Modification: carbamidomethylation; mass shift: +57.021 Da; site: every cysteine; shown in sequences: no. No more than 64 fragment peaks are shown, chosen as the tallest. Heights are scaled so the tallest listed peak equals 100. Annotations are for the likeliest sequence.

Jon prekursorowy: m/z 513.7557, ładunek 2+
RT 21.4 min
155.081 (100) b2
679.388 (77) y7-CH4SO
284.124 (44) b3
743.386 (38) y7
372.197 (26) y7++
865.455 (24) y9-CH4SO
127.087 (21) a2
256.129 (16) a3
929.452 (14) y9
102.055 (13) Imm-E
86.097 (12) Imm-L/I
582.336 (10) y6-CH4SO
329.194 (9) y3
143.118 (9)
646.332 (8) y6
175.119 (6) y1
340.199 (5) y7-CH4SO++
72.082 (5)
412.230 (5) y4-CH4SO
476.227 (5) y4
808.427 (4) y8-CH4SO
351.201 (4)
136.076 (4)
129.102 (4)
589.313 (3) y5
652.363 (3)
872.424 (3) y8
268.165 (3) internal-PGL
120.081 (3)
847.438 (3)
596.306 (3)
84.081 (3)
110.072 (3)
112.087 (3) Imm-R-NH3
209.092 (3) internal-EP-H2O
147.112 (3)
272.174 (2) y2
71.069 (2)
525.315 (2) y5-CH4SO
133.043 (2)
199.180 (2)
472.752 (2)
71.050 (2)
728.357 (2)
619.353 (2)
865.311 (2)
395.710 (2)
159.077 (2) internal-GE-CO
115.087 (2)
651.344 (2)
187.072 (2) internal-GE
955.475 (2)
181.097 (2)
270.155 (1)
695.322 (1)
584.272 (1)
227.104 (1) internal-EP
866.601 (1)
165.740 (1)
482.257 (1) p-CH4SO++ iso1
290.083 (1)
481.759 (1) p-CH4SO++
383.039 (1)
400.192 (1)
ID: PGEPGLM[+15.9949]GPR
ID confidence: almost certain, 99%
Mods: oxidation on M7; Elemental formula: C43H71N13O14S; Monoisotopic mass: 1025.4964 Da; Error: +0.4 ppm; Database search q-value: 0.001; Taxon: Canis lupus; Neutral mass: 1025.497 Da

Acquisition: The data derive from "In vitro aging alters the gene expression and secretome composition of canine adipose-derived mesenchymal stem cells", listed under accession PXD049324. The specimen is from Canis lupus familiaris. The sample: strain: adipose-derived mesenchymal stem cells; material: secretome (conditioned culture medium); health: healthy donor; medium: serum-free DMEM low glucose, 48 h; extract: TCA/deoxycholate protein precipitation, trypsin digest. Proteins were subjected to digestion with trypsin. The instrument was Q Exactive Plus.